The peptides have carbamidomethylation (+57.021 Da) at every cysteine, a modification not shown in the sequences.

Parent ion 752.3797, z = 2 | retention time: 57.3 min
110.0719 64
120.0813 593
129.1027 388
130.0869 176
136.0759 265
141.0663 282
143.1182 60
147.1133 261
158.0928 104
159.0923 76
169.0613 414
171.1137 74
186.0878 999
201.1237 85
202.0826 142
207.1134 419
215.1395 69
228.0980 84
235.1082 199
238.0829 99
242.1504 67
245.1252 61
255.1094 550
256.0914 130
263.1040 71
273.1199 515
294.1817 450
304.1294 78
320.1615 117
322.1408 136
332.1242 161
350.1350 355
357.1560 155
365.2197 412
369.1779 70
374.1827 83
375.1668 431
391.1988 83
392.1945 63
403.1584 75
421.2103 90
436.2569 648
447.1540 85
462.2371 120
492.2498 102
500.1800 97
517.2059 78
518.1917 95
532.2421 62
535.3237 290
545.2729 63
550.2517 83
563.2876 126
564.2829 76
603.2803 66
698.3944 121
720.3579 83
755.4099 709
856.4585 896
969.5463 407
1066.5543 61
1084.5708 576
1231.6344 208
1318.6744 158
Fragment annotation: 147.1133 = y1 | 294.1817 = y2 | 365.2197 = y3 | 436.2569 = y4 | 535.3237 = y5 | 698.3944 = y6 | 755.4099 = y7 | 856.4585 = y8 | 969.5463 = y9 | 1084.5708 = y10 | 1231.6344 = y11 | 1318.6744 = y12 | 186.0878 = b2 | 273.1199 = b3 | 129.1027 = y1-H2O | 130.0869 = y1-NH3 | 1066.5543 = y10-H2O | 169.0613 = b2-NH3 | 255.1094 = b3-H2O | 256.0914 = b3-NH3 | 403.1584 = b4-NH3 | 517.2059 = b5-H2O | 518.1917 = b5-NH3 | 158.0928 = a2 | 245.1252 = a3 | 143.1182 = internal-VA-CO | 171.1137 = internal-VA | 202.0826 = internal-NS | 207.1134 = internal-SF-CO | 215.1395 = internal-LT | 235.1082 = internal-SF | 242.1504 = internal-VAA | 263.1040 = internal-FD | 304.1294 = internal-TGY-H2O | 320.1615 = internal-GYV | 322.1408 = internal-TGY | 332.1242 = internal-SFD-H2O | 350.1350 = internal-SFD | 391.1988 = internal-GYVA | 421.2103 = internal-TGYV | 120.0813 = F immonium | 136.0759 = Y immonium
First choice: ANSFDLTGYVAAFK [99%]
Molecular formula: C70H102N16O21
Mass error: +2.9 ppm
Share of listed intensity explained: 83%
Backbone bonds with an ion: 12 of 13
Measured neutral mass: 1502.745 Da
Order taken from the database: A1-N2

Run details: This sample is of Fusarium graminearum origin. The sample: extract: stress granule-enriched fraction. Digestion was done with trypsin. MS/MS acquired on Q Exactive.